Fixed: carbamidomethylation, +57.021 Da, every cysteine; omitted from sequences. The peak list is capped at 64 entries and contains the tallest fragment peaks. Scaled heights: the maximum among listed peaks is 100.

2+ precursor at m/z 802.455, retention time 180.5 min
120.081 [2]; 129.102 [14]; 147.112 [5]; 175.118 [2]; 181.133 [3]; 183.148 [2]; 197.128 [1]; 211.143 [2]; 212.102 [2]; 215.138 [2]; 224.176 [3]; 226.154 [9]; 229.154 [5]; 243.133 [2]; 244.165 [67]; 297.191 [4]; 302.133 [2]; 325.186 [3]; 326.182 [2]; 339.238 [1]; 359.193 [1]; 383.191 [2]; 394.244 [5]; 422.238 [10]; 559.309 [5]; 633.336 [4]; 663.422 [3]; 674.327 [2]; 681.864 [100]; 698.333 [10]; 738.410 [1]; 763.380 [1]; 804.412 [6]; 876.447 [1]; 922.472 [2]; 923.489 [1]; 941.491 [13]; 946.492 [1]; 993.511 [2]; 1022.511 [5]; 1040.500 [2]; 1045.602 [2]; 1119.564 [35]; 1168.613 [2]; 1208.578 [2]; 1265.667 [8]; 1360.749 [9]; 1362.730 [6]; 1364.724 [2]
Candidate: KLPPGGIPGIDLSDPK (more likely than not, 70%); alternatively KLPPGGLPGIDLSDPK (less likely, 30%)
Observed mass: 1602.895 Da
Ion assignments for the leading candidate:
120.081 [2] "?"; 129.102 [14] "y1-H2O+"; 147.112 [5] "y1+"; 175.118 [2] "?"; 181.133 [3] "?"; 183.148 [2] "LP-CO internal"; 197.128 [1] "?"; 211.143 [2] "LP internal"; 212.102 [2] "PGG internal"; 215.138 [2] "?"; 224.176 [3] "b2-H2O+"; 226.154 [9] "y2-H2O+"; 229.154 [5] "?"; 243.133 [2] "?"; 244.165 [67] "y2+"; 297.191 [4] "?"; 302.133 [2] "?"; 325.186 [3] "PGGI internal"; 326.182 [2] "?"; 339.238 [1] "b3+"; 359.193 [1] "y3+"; 383.191 [2] "PGID internal"; 394.244 [5] "?"; 422.238 [10] "PPGGI internal"; 559.309 [5] "y5+"; 633.336 [4] "y13++"; 663.422 [3] "b7+"; 674.327 [2] "y6+"; 681.864 [100] "y14++"; 698.333 [10] "?"; 738.410 [1] "y15++"; 763.380 [1] "?"; 804.412 [6] "?"; 876.447 [1] "?"; 922.472 [2] "?"; 923.489 [1] "y9-H2O+"; 941.491 [13] "y9+"; 946.492 [1] "?"; 993.511 [2] "?"; 1022.511 [5] "?"; 1040.500 [2] "?"; 1045.602 [2] "b11+"; 1119.564 [35] "?"; 1168.613 [2] "y12+"; 1208.578 [2] "?"; 1265.667 [8] "y13+"; 1360.749 [9] "b14+"; 1362.730 [6] "y14+"; 1364.724 [2] "?"

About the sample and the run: The material is from Homo sapiens. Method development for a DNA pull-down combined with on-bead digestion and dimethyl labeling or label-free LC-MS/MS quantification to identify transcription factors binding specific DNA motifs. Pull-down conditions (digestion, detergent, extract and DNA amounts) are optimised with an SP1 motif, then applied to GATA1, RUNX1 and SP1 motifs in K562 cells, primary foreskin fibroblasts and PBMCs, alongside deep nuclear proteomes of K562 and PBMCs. Recorded for this sample: strain: K562; treatment: none (nuclear proteome); extract: nuclear extract, FASP digest; method: label-free, SAX fractionation; fraction: SAX pH 11. Protein digestion was performed with trypsin. Fragmentation type: HCD.